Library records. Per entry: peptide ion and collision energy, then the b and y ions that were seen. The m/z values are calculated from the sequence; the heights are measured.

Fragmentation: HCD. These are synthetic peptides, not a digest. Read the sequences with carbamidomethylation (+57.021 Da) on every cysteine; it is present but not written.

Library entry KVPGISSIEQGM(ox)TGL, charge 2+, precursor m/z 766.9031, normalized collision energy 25
132.102	7	y1+
189.123	10	y2+
228.171	100	b2+
290.171	56	y3+
382.245	3	b4+
437.206	10	y4+
494.228	17	y5+
495.329	38	b5+
548.803	14	b11++
582.361	13	b6+
669.393	7	b7+
672.845	37	b13++
701.356	27	b14++
751.329	21	y7+
782.477	32	b8+
864.413	4	y8+
911.520	27	b9+
951.445	6	y9+
1038.477	17	y10+
1039.578	30	b10+
1096.600	13	b11+
1243.635	27	b12+
1305.635	79	y13+
1404.704	3	y14+

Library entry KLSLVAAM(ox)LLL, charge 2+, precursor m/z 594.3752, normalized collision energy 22
132.102	8	y1+
242.186	1	b2+
245.186	25	y2+
329.218	1	b3+
358.270	4	y3+
415.744	30	b8++
442.302	5	b4+
472.286	100	b9++
505.305	5	y4+
528.828	84	b10++
541.371	26	b5+
576.343	5	y5+
612.408	8	b6+
647.380	9	y6+
683.445	9	b7+
746.448	2	y7+
830.480	32	b8+
943.565	100	b9+
1056.649	17	b10+

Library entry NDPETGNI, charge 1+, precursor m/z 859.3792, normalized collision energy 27
230.077	5	b2+
246.145	3	y2+
327.130	7	b3+
404.214	14	y4+
456.173	12	b4+
533.257	1	y5+
557.220	16	b5+
614.242	12	b6+
630.309	100	y6+
728.285	16	b7+
745.336	4	y7+

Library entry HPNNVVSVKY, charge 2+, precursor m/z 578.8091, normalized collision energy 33
182.081	19	y1+
235.119	70	b2+
281.640	15	b5++
310.176	100	y2+
349.162	2	b3+
374.690	12	b7++
409.245	6	y3+
463.205	14	b4+
488.272	10	b9++
496.277	18	y4+
510.280	16	y9++
562.273	30	b5+
595.345	11	y5+
661.342	28	b6+
694.413	3	y6+
748.374	48	b7+
808.456	7	y7+
847.442	56	b8+
922.499	13	y8+
975.537	3	b9+
1019.552	32	y9+